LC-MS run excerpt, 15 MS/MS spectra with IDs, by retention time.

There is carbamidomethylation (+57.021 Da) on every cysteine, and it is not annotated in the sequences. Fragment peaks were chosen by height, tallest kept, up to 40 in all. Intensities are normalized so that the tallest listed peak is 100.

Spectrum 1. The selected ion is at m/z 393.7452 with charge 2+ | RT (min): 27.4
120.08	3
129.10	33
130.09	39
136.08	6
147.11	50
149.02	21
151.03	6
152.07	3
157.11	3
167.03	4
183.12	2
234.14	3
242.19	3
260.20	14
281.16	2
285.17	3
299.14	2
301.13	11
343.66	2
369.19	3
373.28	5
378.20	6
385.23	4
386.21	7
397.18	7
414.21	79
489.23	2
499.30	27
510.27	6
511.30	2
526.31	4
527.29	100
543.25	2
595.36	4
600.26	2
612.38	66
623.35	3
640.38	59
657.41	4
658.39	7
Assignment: RAGELLK
Match confidence: firm, 98%
Peaks accounted for:
mz,ion
129.10,y1-H2O
130.09,y1-NH3
147.11,y1
242.19,y2-H2O
260.20,y2
285.17,b3
373.28,y3
385.23,precursor-NH3^2
386.21,a4
397.18,b4-NH3
414.21,b4
499.30,a5
510.27,b5-NH3
527.29,b5
612.38,a6
623.35,b6-NH3
640.38,b6

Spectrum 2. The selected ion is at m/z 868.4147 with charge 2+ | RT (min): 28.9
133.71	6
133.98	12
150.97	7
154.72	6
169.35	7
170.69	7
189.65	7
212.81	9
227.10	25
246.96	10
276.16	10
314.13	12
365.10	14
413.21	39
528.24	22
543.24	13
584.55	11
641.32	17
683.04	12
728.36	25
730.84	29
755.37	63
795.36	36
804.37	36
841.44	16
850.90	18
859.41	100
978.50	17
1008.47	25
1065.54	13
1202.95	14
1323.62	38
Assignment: PESTQQSHLSLDHEK
Match confidence: firm, 99%
Peaks accounted for:
mz,ion
227.10,b2
276.16,y2
314.13,b3
413.21,y3
528.24,y4
543.24,b5
641.32,y5
728.36,y6
730.84,b13^2
755.37,y13^2
795.36,b14^2
841.44,y7
859.41,precursor-H2O^2
978.50,y8
1008.47,b9
1065.54,y9
1323.62,b12

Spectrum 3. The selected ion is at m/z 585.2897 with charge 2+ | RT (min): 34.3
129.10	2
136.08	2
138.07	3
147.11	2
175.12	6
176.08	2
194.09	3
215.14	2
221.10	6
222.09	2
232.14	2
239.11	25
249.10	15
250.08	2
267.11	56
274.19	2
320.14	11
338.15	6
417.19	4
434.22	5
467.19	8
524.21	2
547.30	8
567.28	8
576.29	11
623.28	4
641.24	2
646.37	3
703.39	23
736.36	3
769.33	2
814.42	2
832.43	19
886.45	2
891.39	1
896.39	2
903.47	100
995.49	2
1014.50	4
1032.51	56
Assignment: HEAEGVICVR
Match confidence: firm, 99%
Peaks accounted for:
mz,ion
175.12,y1
239.11,a2
249.10,b2-H2O
267.11,b2
274.19,y2
320.14,b3-H2O
338.15,b3
417.19,y3-NH3
434.22,y3
467.19,b4
524.21,b5
547.30,y4
576.29,precursor-H2O^2
623.28,b6
646.37,y5
703.39,y6
736.36,b7
814.42,y7-H2O
832.43,y7
886.45,y8-NH3
896.39,b8
903.47,y8
1014.50,y9-H2O
1032.51,y9

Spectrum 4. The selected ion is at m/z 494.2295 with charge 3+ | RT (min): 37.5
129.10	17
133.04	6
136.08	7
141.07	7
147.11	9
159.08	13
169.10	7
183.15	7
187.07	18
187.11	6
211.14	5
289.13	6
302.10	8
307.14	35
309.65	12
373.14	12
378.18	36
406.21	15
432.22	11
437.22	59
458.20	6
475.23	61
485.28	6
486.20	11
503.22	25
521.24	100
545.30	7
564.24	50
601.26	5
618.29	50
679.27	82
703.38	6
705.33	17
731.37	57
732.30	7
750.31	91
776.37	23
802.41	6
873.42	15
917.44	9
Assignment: KYNDPLADADACK
Match confidence: firm, 99%
Peaks accounted for:
mz,ion
129.10,y1-H2O
133.04,immonium C(cam)
136.08,immonium Y
147.11,y1
159.08,int. AD-CO
183.15,int. PL-CO
187.07,int. AD
211.14,int. PL
289.13,y2-H2O
302.10,int. DAD
307.14,y2
309.65,b5^2
373.14,int. ADAD
378.18,y3
406.21,b3
503.22,b4-H2O
521.24,b4
564.24,y5
601.26,b5-NH3
618.29,b5
679.27,y6
703.38,a6
731.37,b6
732.30,y7-H2O
750.31,y7
802.41,b7
917.44,b8

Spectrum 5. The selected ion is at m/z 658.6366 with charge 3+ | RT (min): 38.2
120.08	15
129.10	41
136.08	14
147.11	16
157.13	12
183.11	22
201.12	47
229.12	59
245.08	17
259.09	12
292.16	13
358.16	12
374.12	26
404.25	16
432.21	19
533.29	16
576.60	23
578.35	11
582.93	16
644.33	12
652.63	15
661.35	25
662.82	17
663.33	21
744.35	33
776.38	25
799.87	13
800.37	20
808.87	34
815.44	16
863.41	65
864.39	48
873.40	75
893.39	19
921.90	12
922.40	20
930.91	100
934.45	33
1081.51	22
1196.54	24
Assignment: LDEEYKDFASDQEKEK
Match confidence: firm, 99%
Peaks accounted for:
mz,ion
120.08,immonium F
129.10,y1-H2O
136.08,immonium Y
147.11,y1
201.12,a2
229.12,b2
245.08,int. DE
259.09,int. EE
292.16,int. YK
358.16,b3
374.12,int. DEE
404.25,y3
432.21,y7^2
533.29,y4
644.33,y5-NH3
652.63,precursor-H2O^3
661.35,y5
662.82,y11^2
663.33,y11^2 M+1
744.35,y12^2
776.38,y6
799.87,y13-H2O^2
800.37,y13-H2O^2 M+1
808.87,y13^2
863.41,y7
864.39,y14-H2O^2
873.40,y14^2
893.39,b7
921.90,y15-H2O^2
922.40,y15-NH3^2
930.91,y15^2
934.45,y8
1081.51,y9
1196.54,y10

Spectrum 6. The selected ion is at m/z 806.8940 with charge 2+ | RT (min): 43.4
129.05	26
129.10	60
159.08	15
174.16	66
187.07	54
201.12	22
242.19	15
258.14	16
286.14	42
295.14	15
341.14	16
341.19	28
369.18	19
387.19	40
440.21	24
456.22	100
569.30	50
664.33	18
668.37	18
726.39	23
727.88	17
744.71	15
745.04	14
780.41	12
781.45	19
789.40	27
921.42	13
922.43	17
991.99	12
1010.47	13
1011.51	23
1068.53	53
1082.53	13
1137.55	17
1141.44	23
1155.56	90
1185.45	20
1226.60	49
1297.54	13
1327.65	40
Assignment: GEVTASGDDLVIDGHK
Match confidence: firm, 99%
Peaks accounted for:
mz,ion
129.10,y1-H2O
159.08,a2
187.07,b2
201.12,int. VT
258.14,a3
286.14,b3
341.19,y3
369.18,b4-H2O
387.19,b4
440.21,b5-H2O
456.22,y4
569.30,y5
664.33,y13^2
668.37,y6
781.45,y7
1011.51,y9
1068.53,y10
1137.55,y11-H2O
1155.56,y11
1226.60,y12
1327.65,y13

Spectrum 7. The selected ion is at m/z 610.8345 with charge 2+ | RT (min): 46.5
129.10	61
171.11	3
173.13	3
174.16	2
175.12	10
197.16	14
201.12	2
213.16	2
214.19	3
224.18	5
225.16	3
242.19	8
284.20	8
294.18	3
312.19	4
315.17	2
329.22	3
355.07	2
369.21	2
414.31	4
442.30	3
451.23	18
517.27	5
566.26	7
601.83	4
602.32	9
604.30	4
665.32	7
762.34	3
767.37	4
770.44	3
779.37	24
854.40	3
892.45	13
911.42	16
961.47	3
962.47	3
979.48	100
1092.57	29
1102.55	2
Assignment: KISINVDFER
Match confidence: firm, 99%
Peaks accounted for:
mz,ion
173.13,int. IS-CO
175.12,y1
201.12,int. IS
214.19,a2
224.18,b2-H2O
225.16,b2-NH3
242.19,b2
312.19,b3-NH3
315.17,int. SIN
329.22,b3
414.31,a4
442.30,b4
451.23,y3
566.26,y4
601.83,precursor-H2O^2
602.32,precursor-NH3^2
665.32,y5
762.34,y6-NH3
770.44,b7
779.37,y6
892.45,y7
961.47,y8-H2O
979.48,y8
1092.57,y9

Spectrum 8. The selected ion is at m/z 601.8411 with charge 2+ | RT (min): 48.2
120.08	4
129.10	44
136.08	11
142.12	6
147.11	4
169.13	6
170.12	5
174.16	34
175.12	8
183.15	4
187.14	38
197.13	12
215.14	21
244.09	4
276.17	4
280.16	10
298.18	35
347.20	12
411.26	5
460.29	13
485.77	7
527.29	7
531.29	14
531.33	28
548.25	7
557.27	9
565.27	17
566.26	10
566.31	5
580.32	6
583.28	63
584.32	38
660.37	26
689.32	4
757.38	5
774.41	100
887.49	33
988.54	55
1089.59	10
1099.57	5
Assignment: LTTINEALATR
Match confidence: firm, 99%
Peaks accounted for:
mz,ion
175.12,y1
187.14,a2
197.13,b2-H2O
215.14,b2
244.09,int. NE
276.17,y2
298.18,b3-H2O
347.20,y3
411.26,b4-H2O
460.29,y4
485.77,y9-H2O^2
531.33,y5
660.37,y6
757.38,y7-NH3
774.41,y7
887.49,y8
988.54,y9
1089.59,y10

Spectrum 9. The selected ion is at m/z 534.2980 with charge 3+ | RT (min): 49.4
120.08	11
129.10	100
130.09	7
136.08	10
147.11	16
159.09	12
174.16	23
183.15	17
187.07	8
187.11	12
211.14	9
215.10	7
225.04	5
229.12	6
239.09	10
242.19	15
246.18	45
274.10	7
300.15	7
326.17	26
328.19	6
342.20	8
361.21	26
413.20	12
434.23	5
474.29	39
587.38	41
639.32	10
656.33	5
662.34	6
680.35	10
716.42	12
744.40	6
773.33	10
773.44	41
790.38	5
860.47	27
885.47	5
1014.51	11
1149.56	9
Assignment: IKPLDSSSGEIIDVK
Match confidence: firm, 99%
Peaks accounted for:
mz,ion
129.10,y1-H2O
130.09,y1-NH3
147.11,y1
183.15,int. PL-CO
187.07,int. GE
187.11,int. DV-CO
211.14,int. PL
215.10,int. DV
229.12,int. LD
242.19,b2
246.18,y2
274.10,int. SGE
300.15,int. GEI
326.17,int. PLD
328.19,int. IDV
342.20,int. IID
361.21,y3
413.20,int. PLDS
434.23,b9-H2O^2
474.29,y4
587.38,y5
680.35,y13^2
716.42,y6
744.40,y14^2
773.44,y7
860.47,y8
885.47,b9
1014.51,b10
1149.56,y11

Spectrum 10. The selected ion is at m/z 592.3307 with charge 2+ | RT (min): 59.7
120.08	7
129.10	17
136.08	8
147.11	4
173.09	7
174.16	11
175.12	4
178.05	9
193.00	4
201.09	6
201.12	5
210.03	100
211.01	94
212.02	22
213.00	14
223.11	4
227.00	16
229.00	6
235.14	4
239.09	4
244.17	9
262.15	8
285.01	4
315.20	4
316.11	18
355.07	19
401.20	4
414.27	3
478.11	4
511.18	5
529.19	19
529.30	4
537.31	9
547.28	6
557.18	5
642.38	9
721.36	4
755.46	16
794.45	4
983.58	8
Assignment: AEDILIDVAPK
Match confidence: firm, 99%
Peaks accounted for:
mz,ion
129.10,y1-H2O
147.11,y1
173.09,a2
201.09,b2
244.17,y2
315.20,y3
316.11,b3
414.27,y4
529.30,y5
642.38,y6
755.46,y7
983.58,y9

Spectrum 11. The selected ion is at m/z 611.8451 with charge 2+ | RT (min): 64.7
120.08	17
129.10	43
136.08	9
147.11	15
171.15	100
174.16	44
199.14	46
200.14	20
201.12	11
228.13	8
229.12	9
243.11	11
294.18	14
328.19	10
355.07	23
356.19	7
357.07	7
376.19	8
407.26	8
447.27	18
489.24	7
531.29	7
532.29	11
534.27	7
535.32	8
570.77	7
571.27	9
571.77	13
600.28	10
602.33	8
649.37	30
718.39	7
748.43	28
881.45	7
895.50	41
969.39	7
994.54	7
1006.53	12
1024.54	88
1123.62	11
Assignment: VVEFVNQIFK
Match confidence: firm, 99%
Peaks accounted for:
mz,ion
120.08,immonium F
129.10,y1-H2O
147.11,y1
171.15,a2
199.14,b2
201.12,int. VE-CO
229.12,int. VE
243.11,int. NQ
294.18,y2
328.19,b3
356.19,int. NQI
376.19,int. VEF
407.26,y3
489.24,int. FVNQ
535.32,y4
649.37,y5
748.43,y6
895.50,y7
1006.53,y8-H2O
1024.54,y8
1123.62,y9

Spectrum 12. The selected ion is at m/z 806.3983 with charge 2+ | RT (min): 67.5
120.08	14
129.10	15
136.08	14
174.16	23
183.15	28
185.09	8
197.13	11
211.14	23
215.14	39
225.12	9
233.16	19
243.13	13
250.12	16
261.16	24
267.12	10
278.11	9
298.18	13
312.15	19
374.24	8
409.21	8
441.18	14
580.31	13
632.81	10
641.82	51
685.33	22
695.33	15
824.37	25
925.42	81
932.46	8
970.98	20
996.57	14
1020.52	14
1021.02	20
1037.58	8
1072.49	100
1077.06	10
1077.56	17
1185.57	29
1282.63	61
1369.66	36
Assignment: EISPLFTEDEIYR
Match confidence: firm, 99%
Peaks accounted for:
mz,ion
120.08,immonium F
136.08,immonium Y
183.15,int. PL-CO
185.09,int. SP
211.14,int. PL
215.14,a2
225.12,b2-H2O
233.16,int. LF-CO
243.13,b2
261.16,int. LF
298.18,int. ISP
312.15,b3-H2O
409.21,b4-H2O
580.31,y4
632.81,y10-H2O^2
641.82,y10^2
685.33,y11^2
695.33,y5
824.37,y6
925.42,y7
1072.49,y8
1185.57,y9
1282.63,y10
1369.66,y11

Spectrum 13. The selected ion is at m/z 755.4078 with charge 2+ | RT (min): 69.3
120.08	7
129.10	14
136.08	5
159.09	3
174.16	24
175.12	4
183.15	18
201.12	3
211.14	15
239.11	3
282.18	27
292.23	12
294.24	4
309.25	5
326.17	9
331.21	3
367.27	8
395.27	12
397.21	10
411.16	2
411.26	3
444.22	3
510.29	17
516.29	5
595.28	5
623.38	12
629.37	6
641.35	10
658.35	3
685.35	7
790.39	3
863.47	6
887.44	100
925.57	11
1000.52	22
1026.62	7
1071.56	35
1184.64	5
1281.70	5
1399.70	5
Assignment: LDPIALPCLGEGVR
Match confidence: firm, 99%
Peaks accounted for:
mz,ion
175.12,y1
183.15,int. PI-CO
201.12,a2
211.14,int. PI
282.18,int. PIA
326.17,b3
331.21,y3
395.27,int. PIAL
397.21,int. DPIA
444.22,y8^2
510.29,b5
623.38,b6
641.35,y12^2
790.39,y7
887.44,y8
1000.52,y9
1071.56,y10
1184.64,y11
1281.70,y12

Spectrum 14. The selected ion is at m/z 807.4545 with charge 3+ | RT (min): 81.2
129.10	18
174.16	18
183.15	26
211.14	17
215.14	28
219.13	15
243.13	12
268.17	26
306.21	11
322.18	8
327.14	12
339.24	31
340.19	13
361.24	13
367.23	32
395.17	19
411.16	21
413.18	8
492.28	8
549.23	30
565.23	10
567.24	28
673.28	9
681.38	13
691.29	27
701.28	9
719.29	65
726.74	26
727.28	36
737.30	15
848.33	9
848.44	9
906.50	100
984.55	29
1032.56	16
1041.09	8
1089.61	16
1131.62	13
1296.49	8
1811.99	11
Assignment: ELPLGVPLEIEVVAIEKDDTKL
Match confidence: good, 90%
Peaks accounted for:
mz,ion
215.14,a2
243.13,b2
268.17,int. PLG
322.18,b3-H2O
340.19,b3
361.24,y3
367.23,int. PLGV
492.28,b5-H2O
681.38,int. PLEIEV
726.74,y20^3
848.44,y7
906.50,y16^2
984.55,y18^2
1032.56,y9
1041.09,y19^2
1089.61,y20^2
1131.62,y10
1811.99,y16

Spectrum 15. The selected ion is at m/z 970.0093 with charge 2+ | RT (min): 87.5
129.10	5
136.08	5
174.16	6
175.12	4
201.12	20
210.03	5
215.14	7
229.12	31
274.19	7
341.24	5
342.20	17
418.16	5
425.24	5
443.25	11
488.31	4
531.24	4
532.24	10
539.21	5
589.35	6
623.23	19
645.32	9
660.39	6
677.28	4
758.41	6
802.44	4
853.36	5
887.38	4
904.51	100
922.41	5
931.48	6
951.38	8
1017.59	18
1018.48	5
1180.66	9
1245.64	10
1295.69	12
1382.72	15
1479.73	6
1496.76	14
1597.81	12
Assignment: DILTNSDYIPFATDLIK
Match confidence: firm, 99%
Peaks accounted for:
mz,ion
129.10,y1-H2O
136.08,immonium Y
201.12,a2
215.14,int. LT
229.12,b2
342.20,b3
418.16,int. TNSD
425.24,b4-H2O
443.25,b4
488.31,y4
532.24,int. PFATD
589.35,y5
645.32,int. PFATDL
660.39,y6
904.51,y8
922.41,b8
1017.59,y9
1018.48,b9-NH3
1180.66,y10
1295.69,y11
1382.72,y12
1479.73,y13-NH3
1496.76,y13
1597.81,y14

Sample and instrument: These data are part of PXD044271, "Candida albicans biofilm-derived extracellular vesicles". This one is from Candida albicans. Recorded for this sample: strain: SC5314; material: biofilm-derived extracellular vesicles; medium: RPMI 1640 with HEPES; time: 48 h biofilm growth. Digestion of the proteins employed trypsin. Tandem mass spectra were obtained on Q Exactive HF.